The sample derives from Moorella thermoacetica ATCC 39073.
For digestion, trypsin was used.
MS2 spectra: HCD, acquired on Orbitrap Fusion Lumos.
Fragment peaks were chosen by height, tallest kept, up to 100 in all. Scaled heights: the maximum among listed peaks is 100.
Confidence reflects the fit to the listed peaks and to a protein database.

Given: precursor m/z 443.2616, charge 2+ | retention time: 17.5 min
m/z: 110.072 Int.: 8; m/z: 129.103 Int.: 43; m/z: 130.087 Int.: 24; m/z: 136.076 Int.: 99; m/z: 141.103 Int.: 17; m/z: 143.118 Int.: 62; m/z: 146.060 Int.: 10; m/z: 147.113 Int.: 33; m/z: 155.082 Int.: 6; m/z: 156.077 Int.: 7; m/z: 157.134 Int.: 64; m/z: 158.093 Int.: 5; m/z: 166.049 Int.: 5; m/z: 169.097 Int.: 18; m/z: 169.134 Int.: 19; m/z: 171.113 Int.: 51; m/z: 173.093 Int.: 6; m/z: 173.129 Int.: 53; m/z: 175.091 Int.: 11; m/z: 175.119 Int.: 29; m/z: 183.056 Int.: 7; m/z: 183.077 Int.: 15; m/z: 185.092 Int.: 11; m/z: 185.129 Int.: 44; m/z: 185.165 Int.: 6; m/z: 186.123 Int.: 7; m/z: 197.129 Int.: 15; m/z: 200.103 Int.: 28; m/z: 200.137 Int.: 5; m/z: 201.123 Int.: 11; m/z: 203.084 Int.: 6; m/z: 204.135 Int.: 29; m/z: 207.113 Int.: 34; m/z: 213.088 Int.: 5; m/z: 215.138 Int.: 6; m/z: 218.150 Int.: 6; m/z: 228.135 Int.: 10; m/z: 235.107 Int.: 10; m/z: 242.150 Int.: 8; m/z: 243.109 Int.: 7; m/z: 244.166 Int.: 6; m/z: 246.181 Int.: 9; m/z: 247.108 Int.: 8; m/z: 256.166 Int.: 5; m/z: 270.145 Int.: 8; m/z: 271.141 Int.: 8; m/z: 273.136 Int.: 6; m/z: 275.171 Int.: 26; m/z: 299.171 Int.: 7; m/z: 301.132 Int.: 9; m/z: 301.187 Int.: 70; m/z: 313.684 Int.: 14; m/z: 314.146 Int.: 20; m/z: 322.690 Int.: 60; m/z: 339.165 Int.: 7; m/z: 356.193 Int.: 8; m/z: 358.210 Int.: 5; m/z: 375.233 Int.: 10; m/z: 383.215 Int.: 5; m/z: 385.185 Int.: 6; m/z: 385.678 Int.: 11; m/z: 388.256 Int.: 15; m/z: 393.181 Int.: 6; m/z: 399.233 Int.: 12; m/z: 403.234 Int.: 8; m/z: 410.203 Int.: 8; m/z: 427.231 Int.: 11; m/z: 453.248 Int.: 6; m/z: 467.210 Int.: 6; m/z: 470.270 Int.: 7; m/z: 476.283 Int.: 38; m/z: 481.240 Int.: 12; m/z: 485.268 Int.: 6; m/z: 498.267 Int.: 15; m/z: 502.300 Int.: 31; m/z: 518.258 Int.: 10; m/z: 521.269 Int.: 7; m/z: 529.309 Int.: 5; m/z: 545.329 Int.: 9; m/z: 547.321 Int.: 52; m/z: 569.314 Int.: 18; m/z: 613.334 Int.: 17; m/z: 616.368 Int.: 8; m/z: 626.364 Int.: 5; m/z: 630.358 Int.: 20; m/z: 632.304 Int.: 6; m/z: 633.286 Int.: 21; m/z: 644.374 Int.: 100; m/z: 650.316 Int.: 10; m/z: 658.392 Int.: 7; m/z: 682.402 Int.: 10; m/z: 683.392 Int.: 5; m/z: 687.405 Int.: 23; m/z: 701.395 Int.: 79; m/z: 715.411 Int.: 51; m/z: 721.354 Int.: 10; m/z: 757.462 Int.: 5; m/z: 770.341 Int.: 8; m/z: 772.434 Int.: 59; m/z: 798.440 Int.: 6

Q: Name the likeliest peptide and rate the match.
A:
  AVAPATISR (prob. 0.99)

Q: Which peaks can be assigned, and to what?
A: 143.118 [a2] | 158.093 [y1-NH3] | 171.113 [b2] | 175.119 [y1] | 242.150 [b3] | 270.145 [int PAT] | 313.684 [y6-H2O++] | 322.690 [y6++] | 358.210 [y7++] | 375.233 [y3] | 399.233 [y8-NH3++] | 476.283 [y4] | 529.309 [y5-H2O] | 547.321 [y5] | 626.364 [y6-H2O] | 644.374 [y6] | 715.411 [y7]
Likely also present: YAEGYPGK (2+), giving 147.113 [y1] | 204.135 [y2] | 235.107 [b2] | 301.187 [y3] | 521.269 [y5] | 650.316 [y6] | 721.354 [y7]